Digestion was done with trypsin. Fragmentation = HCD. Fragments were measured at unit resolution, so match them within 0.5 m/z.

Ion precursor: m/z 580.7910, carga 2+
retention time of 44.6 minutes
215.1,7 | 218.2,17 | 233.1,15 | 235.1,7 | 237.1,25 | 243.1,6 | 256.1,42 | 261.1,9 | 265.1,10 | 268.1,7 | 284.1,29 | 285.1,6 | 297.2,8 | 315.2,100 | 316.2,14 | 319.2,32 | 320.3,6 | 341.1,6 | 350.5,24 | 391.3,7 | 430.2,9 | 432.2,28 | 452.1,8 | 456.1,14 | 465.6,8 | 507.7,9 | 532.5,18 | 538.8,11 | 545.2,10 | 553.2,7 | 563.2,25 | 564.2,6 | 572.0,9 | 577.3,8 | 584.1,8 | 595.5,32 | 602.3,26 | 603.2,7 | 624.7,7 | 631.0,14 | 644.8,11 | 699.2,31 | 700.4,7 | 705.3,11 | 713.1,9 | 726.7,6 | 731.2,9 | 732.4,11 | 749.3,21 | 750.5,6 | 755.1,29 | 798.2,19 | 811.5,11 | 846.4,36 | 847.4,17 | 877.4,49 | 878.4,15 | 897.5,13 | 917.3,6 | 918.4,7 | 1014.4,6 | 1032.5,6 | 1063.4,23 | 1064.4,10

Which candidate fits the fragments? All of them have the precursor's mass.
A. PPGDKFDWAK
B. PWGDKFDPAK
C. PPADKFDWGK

PWGDKFDPAK, option B.

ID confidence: 99%
Annotated peaks: 218.2 is y2 | 256.1 is a2 | 284.1 is b2 | 297.2 is y3-18 | 315.2 is y3 | 341.1 is b3 | 430.2 is y4 | 456.1 is b4 | 507.7 is b9^2 | 532.5 is y9^2 | 572.0 is p-18^2 | 577.3 is y5 | 705.3 is y6 | 731.2 is b6 | 846.4 is b7 | 847.4 is b7 iso1 | 877.4 is y8 | 878.4 is y8 iso1 | 1014.4 is b9 | 1063.4 is y9 | 1064.4 is y9 iso1